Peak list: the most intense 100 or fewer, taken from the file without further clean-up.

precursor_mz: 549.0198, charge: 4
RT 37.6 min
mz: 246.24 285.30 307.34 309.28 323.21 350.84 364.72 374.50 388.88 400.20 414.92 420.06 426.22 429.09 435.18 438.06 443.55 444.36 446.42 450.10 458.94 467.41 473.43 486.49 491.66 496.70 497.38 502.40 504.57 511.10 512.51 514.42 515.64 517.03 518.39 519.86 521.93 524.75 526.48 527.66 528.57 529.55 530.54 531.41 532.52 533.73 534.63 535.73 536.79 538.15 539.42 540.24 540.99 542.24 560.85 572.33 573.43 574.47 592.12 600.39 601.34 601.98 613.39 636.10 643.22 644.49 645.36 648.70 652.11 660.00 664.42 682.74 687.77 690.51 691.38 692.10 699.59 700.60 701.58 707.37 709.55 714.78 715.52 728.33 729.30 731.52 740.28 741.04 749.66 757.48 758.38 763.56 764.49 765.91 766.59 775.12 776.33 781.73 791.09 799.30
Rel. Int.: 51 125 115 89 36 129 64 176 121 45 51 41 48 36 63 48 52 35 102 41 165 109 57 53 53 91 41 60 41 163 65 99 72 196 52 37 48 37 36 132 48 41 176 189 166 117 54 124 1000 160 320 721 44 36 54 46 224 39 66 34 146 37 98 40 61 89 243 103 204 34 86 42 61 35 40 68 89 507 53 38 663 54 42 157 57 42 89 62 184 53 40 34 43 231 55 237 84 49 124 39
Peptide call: IRDEMMDTETEKTPLQQK
Match confidence: confident, 99%
Share of listed intensity explained: 34%
Cleavages seen: 8 of 17
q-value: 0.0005
Measured neutral mass: 2192.050 Da
Order not fixed by the main ion series: I1-E4, T10-K12, P14-K18
Peak assignments: y5^2 at 307.34; b6^2 at 388.88; b7^2 at 446.42; b8^2 at 496.70; b4 at 514.42; y9^2 at 536.79; y10^2 at 601.34; y5 at 613.39; b5 at 645.36; y11^2 at 652.11; y12-H2O^2 at 700.60; y12^2 at 709.55; b12^2 at 740.28; y13^2 at 775.12; b13^2 at 791.09

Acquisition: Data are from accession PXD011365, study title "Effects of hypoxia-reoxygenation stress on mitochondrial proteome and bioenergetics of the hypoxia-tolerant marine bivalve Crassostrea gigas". The sample was obtained from Magallana gigas. Experimental condition: material: gill mitochondria. The enzyme used for digestion was trypsin. Fragmented using CID. The fragment scans are low resolution (about ±0.5 m/z).